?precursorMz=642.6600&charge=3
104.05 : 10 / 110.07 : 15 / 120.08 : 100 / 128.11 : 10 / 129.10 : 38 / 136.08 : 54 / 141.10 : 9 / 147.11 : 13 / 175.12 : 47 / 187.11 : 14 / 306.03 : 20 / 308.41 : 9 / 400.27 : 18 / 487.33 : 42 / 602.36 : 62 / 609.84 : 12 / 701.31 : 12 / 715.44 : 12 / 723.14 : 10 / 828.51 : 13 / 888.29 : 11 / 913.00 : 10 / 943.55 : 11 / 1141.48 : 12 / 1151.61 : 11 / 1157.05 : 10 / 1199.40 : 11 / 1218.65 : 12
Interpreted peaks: 175.12 y1, 487.33 y4, 602.36 y5, 715.44 y6, 828.51 y7, 943.55 y8, 1218.65 y11, 609.84 y11 2+, 187.11 a2, 104.05 immonium M, 120.08 immonium F
Likeliest peptide: VDFNTMSSTDLLN[Deamidated]ALKR
How sure: highly likely
Could also be: n/a
Chemical formula: C82H136N22O29S
Matched intensity: 55%
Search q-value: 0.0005
Organism: Homo sapiens
Order not shown by the fragments: V1-M6, S7-T9, A14-K16

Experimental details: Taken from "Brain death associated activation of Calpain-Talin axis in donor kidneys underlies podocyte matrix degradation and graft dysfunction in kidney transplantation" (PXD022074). The sample was taken from Homo sapiens. Conditions of this sample: run type: fraction series; material: kidney cortex biopsy, pooled; fraction: gel slice 13. The digest was prepared with trypsin. Tandem mass spectra were obtained on Q Exactive HF.